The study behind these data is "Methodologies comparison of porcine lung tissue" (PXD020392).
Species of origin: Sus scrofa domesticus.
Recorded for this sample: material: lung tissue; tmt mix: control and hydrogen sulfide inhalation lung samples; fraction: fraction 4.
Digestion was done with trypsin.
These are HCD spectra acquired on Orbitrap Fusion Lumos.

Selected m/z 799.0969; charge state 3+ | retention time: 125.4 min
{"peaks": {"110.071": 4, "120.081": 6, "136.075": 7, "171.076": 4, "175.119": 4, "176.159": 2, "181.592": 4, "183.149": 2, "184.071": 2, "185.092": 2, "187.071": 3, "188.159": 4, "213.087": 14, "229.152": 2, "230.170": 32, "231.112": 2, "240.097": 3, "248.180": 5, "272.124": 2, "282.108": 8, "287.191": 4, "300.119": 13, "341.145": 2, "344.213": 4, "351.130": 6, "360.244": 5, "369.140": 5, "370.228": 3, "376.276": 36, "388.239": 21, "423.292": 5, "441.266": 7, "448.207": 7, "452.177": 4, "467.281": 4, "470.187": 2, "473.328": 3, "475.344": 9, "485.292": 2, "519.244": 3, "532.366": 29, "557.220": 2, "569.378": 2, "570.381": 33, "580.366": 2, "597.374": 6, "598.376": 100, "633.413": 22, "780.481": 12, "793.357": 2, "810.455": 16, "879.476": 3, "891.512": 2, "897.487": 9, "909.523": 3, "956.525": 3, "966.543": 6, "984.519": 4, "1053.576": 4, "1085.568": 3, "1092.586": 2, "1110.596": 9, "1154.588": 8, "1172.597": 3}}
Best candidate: (tmt)-GTPIPDSSTSLGSGEFTGVK(tmt)
How sure: 99%
Alternative assignments: none
Modifications: a TMT 6/10/11-plex tag on the N-terminus and a TMT 6/10/11-plex tag on K20; Calculated monoisotopic mass: 2394.2684 Da; Error: +0.2 ppm; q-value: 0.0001; Residues the ladder does not order: P5-D6
Annotated peaks: 120.08 Imm-F, 185.09 internal PD-CO, 187.07 internal GE, 213.09 internal PD, 230.17 intact tag, 282.11 internal PDS-H2O, 287.19 b(1), 300.12 internal PDS, 360.24 a(2), 370.23 b(2)-H2O, 376.28 y(1), 388.24 b(2), 467.28 b(3)-H2O, 475.34 y(2), 485.29 b(3), 532.37 y(3), 570.38 a(4), 580.37 b(4)-H2O, 598.38 b(4), 633.41 y(4), 780.48 y(5), 810.46 b(6), 879.48 b(7)-H2O, 891.51 y(6)-H2O, 897.49 b(7), 909.52 y(6), 956.53 a(8), 966.54 y(7), 984.52 b(8), 1053.58 y(8), 1085.57 b(9), 1092.59 y(9)-H2O, 1110.60 y(9), 1154.59 b(10)-H2O, 1172.60 b(10)